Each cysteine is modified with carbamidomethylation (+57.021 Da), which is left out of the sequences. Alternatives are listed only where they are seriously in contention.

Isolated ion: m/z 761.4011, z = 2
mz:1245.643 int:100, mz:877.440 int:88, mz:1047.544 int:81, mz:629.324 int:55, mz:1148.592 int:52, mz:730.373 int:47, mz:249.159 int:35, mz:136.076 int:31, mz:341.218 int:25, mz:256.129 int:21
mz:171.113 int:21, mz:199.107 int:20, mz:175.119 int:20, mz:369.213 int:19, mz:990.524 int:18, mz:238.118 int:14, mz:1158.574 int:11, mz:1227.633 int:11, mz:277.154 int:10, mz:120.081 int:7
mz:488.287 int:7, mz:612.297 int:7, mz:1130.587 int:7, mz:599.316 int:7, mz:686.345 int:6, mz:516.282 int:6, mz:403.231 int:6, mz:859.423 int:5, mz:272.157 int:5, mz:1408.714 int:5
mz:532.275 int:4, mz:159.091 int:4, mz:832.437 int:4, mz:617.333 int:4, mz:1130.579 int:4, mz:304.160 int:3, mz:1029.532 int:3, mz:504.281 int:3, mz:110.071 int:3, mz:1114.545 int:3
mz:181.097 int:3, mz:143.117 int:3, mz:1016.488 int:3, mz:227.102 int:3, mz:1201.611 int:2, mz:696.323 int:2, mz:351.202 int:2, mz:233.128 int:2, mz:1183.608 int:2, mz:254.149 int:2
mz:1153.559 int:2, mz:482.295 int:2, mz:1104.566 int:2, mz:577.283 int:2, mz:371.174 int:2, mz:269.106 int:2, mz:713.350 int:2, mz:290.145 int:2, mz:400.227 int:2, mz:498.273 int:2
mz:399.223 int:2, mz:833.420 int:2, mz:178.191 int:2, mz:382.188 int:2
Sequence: IYPTGLFTPELDR
Confidence: 0.99
Not ruled out: none
Modifications: none
Monoisotopic mass: 1520.7875 Da
Error: +0.1 ppm
Explained intensity: 85%
Cleavages seen: 12 of 12
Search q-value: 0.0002
Precursor neutral mass: 1520.788 Da
Identified fragments: y11 1245.643 | y7 877.440 | y9 1047.544 | y5 629.324 | y10 1148.592 | y6 730.373 | a2 249.159 | imm Y 136.076 | int. PTG 256.129 | int. GL 171.113 | int. PT 199.107 | y1 175.119 | int. PTGL 369.213 | b9 990.524 | int. PTG-H2O 238.118 | y11-H2O 1227.633 | b2 277.154 | imm F 120.081 | y5-NH3 612.297 | y10-H2O 1130.587 | int. PTGLF 516.282 | y3 403.231 | y7-H2O 859.423 | y12 1408.714 | b5 532.275 | y9-H2O 1029.532 | a5 504.281 | int. PT-H2O 181.097 | int. GL-CO 143.117 | int. PE 227.102 | y6-NH3 713.350 | y2 290.145

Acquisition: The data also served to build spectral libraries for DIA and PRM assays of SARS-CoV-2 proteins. For digestion, trypsin was used. The peptides were measured on Orbitrap Fusion Lumos.